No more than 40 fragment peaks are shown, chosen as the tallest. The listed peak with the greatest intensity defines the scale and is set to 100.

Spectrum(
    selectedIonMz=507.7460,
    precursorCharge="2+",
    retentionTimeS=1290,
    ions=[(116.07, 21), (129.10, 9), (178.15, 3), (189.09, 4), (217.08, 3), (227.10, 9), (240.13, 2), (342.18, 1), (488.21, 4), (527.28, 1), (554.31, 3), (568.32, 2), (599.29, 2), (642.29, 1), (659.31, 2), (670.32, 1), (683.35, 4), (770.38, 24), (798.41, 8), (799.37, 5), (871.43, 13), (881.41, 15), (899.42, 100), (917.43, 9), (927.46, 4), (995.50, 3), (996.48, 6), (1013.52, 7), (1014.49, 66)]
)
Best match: SEDRPGKEP - 0.99
Precursor error: -0.3 ppm
Explained intensity: 82%
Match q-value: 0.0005
Protein's organism: Homo sapiens
Order taken from the database: D3-R4, P5-G6
Peak labels:
- 899.42: b8
- 1014.49: parent
- 770.38: b7
- 116.07: y1
- 881.41: b8-H2O
- 871.43: a8
- 227.10: y2-H2O
- 798.41: y7
- 927.46: y8
- 488.21: b4
- 189.09: a2
- 217.08: b2
- 527.28: y5
- 642.29: b6

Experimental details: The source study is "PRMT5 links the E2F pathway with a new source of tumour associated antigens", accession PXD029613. The biological source of the sample is Homo sapiens. Sample conditions: strain: HCT116; material: colon cancer cells. The spectra come from peptides that were not subjected to protease digestion. Data were collected on Orbitrap Fusion Lumos.